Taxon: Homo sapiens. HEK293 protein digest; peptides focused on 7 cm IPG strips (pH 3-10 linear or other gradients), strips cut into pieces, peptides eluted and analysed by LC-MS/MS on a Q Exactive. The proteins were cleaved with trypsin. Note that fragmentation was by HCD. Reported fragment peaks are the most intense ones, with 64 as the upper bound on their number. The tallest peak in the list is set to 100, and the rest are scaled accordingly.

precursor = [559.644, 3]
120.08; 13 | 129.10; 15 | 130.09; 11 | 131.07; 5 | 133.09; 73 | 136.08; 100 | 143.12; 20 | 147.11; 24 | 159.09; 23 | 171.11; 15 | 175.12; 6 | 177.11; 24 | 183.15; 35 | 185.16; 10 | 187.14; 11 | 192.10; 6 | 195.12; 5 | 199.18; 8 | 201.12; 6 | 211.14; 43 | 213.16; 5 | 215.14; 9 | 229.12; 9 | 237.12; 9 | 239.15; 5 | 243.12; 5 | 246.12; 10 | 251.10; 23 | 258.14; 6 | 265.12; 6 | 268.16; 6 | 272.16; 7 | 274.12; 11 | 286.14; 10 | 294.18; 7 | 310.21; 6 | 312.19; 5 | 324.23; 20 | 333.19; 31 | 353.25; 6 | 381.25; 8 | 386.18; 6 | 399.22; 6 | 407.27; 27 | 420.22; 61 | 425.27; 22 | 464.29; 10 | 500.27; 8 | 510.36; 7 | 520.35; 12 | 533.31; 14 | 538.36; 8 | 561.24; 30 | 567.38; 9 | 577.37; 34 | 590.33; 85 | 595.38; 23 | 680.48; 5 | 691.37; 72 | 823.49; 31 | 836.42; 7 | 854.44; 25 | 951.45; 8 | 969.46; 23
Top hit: PLLTLGLDYTGISWK
Probability correct: 99%
Modified residues: none; Molecular formula: C80H125N17O22; Protein: Xaa-Pro aminopeptidase 1 (XPNPEP1, Q9NQW7); Organism: Homo sapiens; Measured neutral mass: 1675.910 Da; Order not fixed by the main ion series: P1-L2
What each peak is: 129.10 (y1-H2O), 130.09 (y1-NH3), 136.08 (immonium Y), 143.12 (int(LG-CO)), 147.11 (y1), 159.09 (immonium W), 171.11 (int(LG)), 183.15 (a2), 187.14 (int(LT-CO)), 201.12 (int(IS)), 211.14 (b2), 215.14 (int(LT)), 229.12 (int(LD)), 237.12 (int(YT-CO)), 246.12 (int(SW-CO)), 258.14 (int(GIS)), 265.12 (int(YT)), 272.16 (int(TLG)), 274.12 (int(SW)), 286.14 (int(GLD)), 324.23 (b3), 333.19 (y2), 399.22 (int(LGLD)), 407.27 (b4-H2O), 420.22 (y3), 425.27 (b4), 510.36 (a5), 520.35 (b5-H2O), 533.31 (y4), 538.36 (b5), 567.38 (a6), 577.37 (b6-H2O), 590.33 (y5), 595.38 (b6), 691.37 (y6), 823.49 (b8), 836.42 (y7-H2O), 854.44 (y7), 951.45 (y8-H2O), 969.46 (y8)